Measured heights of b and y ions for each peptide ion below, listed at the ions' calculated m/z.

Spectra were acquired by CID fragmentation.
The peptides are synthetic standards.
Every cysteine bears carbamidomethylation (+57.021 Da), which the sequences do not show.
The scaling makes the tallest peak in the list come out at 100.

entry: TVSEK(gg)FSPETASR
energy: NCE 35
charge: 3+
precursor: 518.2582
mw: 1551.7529
peaks:
- [201.123, 10, "b2"]
- [330.669, 14, "y6^2+"]
- [333.188, 1, "y3"]
- [374.185, 4, "y7^2+"]
- [434.236, 3, "y4"]
- [447.222, 3, "b7^2+"]
- [447.719, 3, "y8^2+"]
- [560.269, 1, "b9^2+"]
- [563.278, 1, "y5"]
- [568.788, 4, "y9^2+"]
- [633.310, 2, "y10^2+"]
- [646.312, 2, "b11^2+"]
- [659.336, 1, "b5"]
- [660.331, 8, "y6"]
- [676.826, 100, "y11^2+"]
- [747.363, 1, "y7"]
- [806.404, 2, "b6"]
- [893.436, 3, "b7"]
- [894.432, 2, "y8"]

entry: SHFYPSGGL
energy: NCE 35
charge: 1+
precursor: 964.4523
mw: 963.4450
peaks:
- [333.177, 4, "y4"]
- [372.167, 78, "b3"]
- [430.230, 95, "y5"]
- [535.230, 100, "b4"]
- [593.293, 86, "y6"]
- [632.283, 6, "b5"]
- [719.315, 9, "b6"]
- [740.361, 33, "y7"]
- [776.336, 18, "b7"]
- [833.358, 37, "b8"]
- [877.420, 7, "y8"]

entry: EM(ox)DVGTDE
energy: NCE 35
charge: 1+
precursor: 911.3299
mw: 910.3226
peaks:
- [263.087, 3, "y2"]
- [364.135, 2, "y3"]
- [392.112, 6, "b3"]
- [421.157, 23, "y4"]
- [491.181, 57, "b4"]
- [520.225, 47, "y5"]
- [548.202, 10, "b5"]
- [635.252, 60, "y6"]
- [649.250, 45, "b6"]
- [764.277, 100, "b7"]
- [782.287, 5, "y7"]

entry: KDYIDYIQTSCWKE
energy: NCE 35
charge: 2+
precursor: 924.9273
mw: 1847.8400
peaks:
- [276.155, 6, "y2"]
- [407.193, 9, "b3"]
- [462.235, 10, "y3"]
- [520.277, 17, "b4"]
- [570.782, 2, "b9^2+"]
- [607.779, 4, "y9^2+"]
- [622.265, 18, "y4"]
- [635.304, 59, "b5"]
- [665.293, 1, "y10^2+"]
- [709.297, 35, "y5"]
- [787.353, 3, "b12^2+"]
- [798.367, 35, "b6"]
- [803.366, 1, "y12^2+"]
- [810.345, 54, "y6"]
- [851.401, 7, "b13^2+"]
- [860.880, 13, "y13^2+"]
- [911.451, 52, "b7"]
- [938.404, 32, "y7"]
- [1039.510, 38, "b8"]
- [1051.488, 55, "y8"]
- [1140.557, 25, "b9"]
- [1214.551, 100, "y9"]
- [1227.589, 15, "b10"]
- [1329.578, 70, "y10"]
- [1387.620, 21, "b11"]
- [1442.662, 18, "y11"]
- [1573.699, 36, "b12"]
- [1605.725, 22, "y12"]
- [1720.752, 23, "y13"]

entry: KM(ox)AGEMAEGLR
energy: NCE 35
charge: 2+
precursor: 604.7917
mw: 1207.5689
peaks:
- [276.138, 13, "b2"]
- [345.224, 33, "y3"]
- [474.267, 7, "y4"]
- [533.239, 7, "b5"]
- [540.744, 40, "y10^2+"]
- [545.304, 20, "y5"]
- [676.345, 33, "y6"]
- [805.387, 13, "y7"]
- [862.409, 40, "y8"]
- [864.359, 13, "b8"]
- [933.446, 100, "y9"]
- [1080.481, 93, "y10"]

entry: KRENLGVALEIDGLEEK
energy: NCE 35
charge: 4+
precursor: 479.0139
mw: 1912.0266
peaks:
- [288.155, 6, "y5^2+"]
- [327.866, 11, "b9^3+"]
- [345.669, 28, "y6^2+"]
- [370.880, 61, "b10^3+"]
- [399.235, 6, "b7^2+"]
- [402.211, 89, "y7^2+"]
- [405.198, 22, "y3"]
- [408.575, 67, "b11^3+"]
- [434.754, 72, "b8^2+"]
- [446.917, 50, "b12^3+"]
- [465.925, 11, "b13^3+"]
- [466.732, 11, "y8^2+"]
- [491.296, 67, "b9^2+"]
- [503.619, 17, "b14^3+"]
- [518.282, 11, "y4"]
- [546.633, 6, "b15^3+"]
- [575.304, 67, "y5"]
- [589.648, 6, "b16^3+"]
- [612.359, 67, "b11^2+"]
- [669.872, 17, "b12^2+"]
- [690.330, 100, "y6"]
- [698.394, 28, "b6"]
- [803.415, 22, "y7"]

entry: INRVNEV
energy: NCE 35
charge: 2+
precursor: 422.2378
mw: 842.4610
peaks:
- [228.134, 8, "b2"]
- [247.129, 8, "y2"]
- [361.172, 10, "y3"]
- [363.698, 100, "b6^2+"]
- [384.235, 17, "b3"]
- [460.240, 6, "y4"]
- [483.304, 25, "b4"]
- [597.347, 33, "b5"]
- [616.341, 17, "y5"]
- [726.389, 50, "b6"]
- [730.384, 12, "y6"]

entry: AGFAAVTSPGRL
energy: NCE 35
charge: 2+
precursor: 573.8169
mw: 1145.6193
peaks:
- [276.134, 5, "b3"]
- [288.203, 1, "y2"]
- [345.224, 3, "y3"]
- [347.171, 9, "b4"]
- [418.208, 26, "b5"]
- [436.253, 2, "y9^2+"]
- [442.277, 68, "y4"]
- [508.270, 46, "b11^2+"]
- [509.788, 6, "y10^2+"]
- [517.277, 63, "b6"]
- [529.309, 63, "y5"]
- [538.298, 2, "y11^2+"]
- [618.325, 34, "b7"]
- [630.357, 100, "y6"]
- [705.357, 28, "b8"]
- [729.425, 46, "y7"]
- [800.462, 22, "y8"]
- [802.409, 2, "b9"]
- [859.431, 1, "b10"]
- [871.500, 6, "y9"]

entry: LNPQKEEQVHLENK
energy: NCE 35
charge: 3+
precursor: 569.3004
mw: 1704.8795
peaks:
- [228.134, 4, "b2"]
- [261.156, 29, "y2"]
- [291.174, 2, "b5^2+"]
- [320.674, 8, "y5^2+"]
- [325.187, 2, "b3"]
- [355.695, 13, "b6^2+"]
- [370.208, 12, "y6^2+"]
- [390.198, 7, "y3"]
- [420.217, 4, "b7^2+"]
- [434.238, 4, "y7^2+"]
- [453.246, 5, "b4"]
- [484.246, 10, "b8^2+"]
- [498.759, 30, "y8^2+"]
- [503.282, 25, "y4"]
- [533.780, 17, "b9^2+"]
- [563.280, 54, "y9^2+"]
- [581.341, 7, "b5"]
- [602.309, 22, "b10^2+"]
- [627.328, 5, "y10^2+"]
- [640.341, 33, "y5"]
- [658.852, 17, "b11^2+"]
- [691.357, 3, "y11^2+"]
- [710.383, 12, "b6"]
- [723.373, 100, "b12^2+"]
- [739.410, 17, "y6"]
- [739.884, 8, "y12^2+"]
- [780.394, 42, "b13^2+"]
- [796.905, 1, "y13^2+"]
- [839.426, 8, "b7"]
- [867.468, 6, "y7"]
- [967.484, 11, "b8"]
- [996.511, 4, "y8"]
- [1066.553, 8, "b9"]
- [1125.553, 3, "y9"]

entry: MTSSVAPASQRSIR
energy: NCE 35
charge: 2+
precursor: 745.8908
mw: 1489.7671
peaks:
- [233.095, 12, "b2"]
- [288.203, 16, "y2"]
- [375.235, 32, "y3"]
- [407.159, 8, "b4"]
- [457.762, 36, "y8^2+"]
- [493.281, 32, "y9^2+"]
- [506.228, 12, "b5"]
- [531.336, 12, "y4"]
- [542.815, 24, "y10^2+"]
- [558.777, 20, "b11^2+"]
- [577.265, 16, "b6"]
- [586.331, 16, "y11^2+"]
- [629.847, 56, "y12^2+"]
- [659.395, 12, "y5"]
- [680.371, 32, "y13^2+"]
- [817.464, 8, "y7"]
- [914.517, 100, "y8"]
- [985.554, 56, "y9"]
- [1084.622, 8, "y10"]
- [1116.547, 28, "b11"]
- [1203.579, 32, "b12"]
- [1258.686, 4, "y12"]
- [1316.663, 72, "b13"]

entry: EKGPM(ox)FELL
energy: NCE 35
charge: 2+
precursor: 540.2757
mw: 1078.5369
peaks:
- [245.186, 31, "y2"]
- [258.145, 3, "b2"]
- [315.166, 3, "b3"]
- [353.665, 2, "b6^2+"]
- [374.229, 14, "y3"]
- [412.219, 6, "b4"]
- [418.186, 3, "b7^2+"]
- [474.728, 46, "b8^2+"]
- [475.754, 21, "y8^2+"]
- [521.297, 100, "y4"]
- [559.254, 10, "b5"]
- [668.332, 10, "y5"]
- [706.323, 12, "b6"]
- [765.385, 6, "y6"]
- [822.407, 32, "y7"]
- [835.365, 21, "b7"]
- [948.450, 27, "b8"]
- [950.502, 3, "y8"]

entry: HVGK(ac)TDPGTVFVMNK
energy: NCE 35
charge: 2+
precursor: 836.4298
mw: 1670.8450
peaks:
- [237.135, 3, "b2"]
- [261.156, 2, "y2"]
- [392.196, 10, "y3"]
- [464.262, 8, "b4"]
- [491.265, 6, "y4"]
- [517.767, 3, "b10^2+"]
- [565.309, 4, "b5"]
- [591.301, 8, "b11^2+"]
- [638.333, 13, "y5"]
- [640.835, 4, "b12^2+"]
- [680.336, 84, "b6"]
- [689.855, 2, "y12^2+"]
- [706.356, 3, "b13^2+"]
- [737.401, 5, "y6"]
- [763.377, 2, "b14^2+"]
- [767.900, 5, "y14^2+"]
- [895.471, 1, "y8"]
- [935.458, 5, "b9"]
- [992.523, 100, "y9"]
- [1034.526, 18, "b10"]
- [1107.550, 10, "y10"]
- [1181.595, 14, "b11"]
- [1208.598, 15, "y11"]
- [1280.663, 25, "b12"]
- [1378.703, 3, "y12"]
- [1411.704, 11, "b13"]
- [1435.725, 45, "y13"]
- [1525.747, 5, "b14"]
- [1534.793, 3, "y14"]